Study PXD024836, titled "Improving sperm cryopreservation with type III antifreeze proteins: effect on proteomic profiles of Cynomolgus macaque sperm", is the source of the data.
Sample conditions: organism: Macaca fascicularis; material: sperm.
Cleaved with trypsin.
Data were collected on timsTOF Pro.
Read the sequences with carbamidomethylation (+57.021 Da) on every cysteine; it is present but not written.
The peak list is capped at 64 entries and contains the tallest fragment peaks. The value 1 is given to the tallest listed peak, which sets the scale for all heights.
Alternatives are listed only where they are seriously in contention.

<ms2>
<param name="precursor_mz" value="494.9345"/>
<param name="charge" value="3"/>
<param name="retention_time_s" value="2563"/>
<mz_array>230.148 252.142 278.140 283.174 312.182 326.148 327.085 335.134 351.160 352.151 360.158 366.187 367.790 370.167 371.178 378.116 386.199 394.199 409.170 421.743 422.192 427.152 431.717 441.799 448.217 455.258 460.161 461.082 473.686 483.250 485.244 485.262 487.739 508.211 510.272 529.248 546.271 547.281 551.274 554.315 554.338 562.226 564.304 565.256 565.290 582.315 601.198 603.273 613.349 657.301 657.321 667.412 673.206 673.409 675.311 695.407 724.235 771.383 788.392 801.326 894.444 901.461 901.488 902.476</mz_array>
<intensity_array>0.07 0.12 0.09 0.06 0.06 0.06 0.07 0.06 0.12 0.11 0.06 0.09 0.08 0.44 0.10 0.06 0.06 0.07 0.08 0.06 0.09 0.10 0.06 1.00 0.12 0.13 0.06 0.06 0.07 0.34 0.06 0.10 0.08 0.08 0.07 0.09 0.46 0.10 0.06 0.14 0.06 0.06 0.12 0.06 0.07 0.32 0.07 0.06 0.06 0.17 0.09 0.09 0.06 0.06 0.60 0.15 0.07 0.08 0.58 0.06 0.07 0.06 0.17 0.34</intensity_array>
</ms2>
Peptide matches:
1. PGTNIVILEYAHR [99%]
Modifications: none
Elemental formula: C67H107N19O19
Theoretical neutral mass: 1481.7991 Da
Mass error: -11.7 ppm
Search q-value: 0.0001
Neutral mass: 1481.782 Da
Termini: one end was not made by the enzyme
Peak assignments: 352.151 b4-18; 366.187 y3-17; 370.167 b4; 386.199 int(GTNI); 455.258 a5; 483.250 b5; 529.248 y4-17; 546.271 y4; 564.304 b6-18; 565.290 b6-17; 582.315 b6; 657.301 y5-18; 675.311 y5; 695.407 b7; 771.383 y6-17; 788.392 y6; 901.488 y7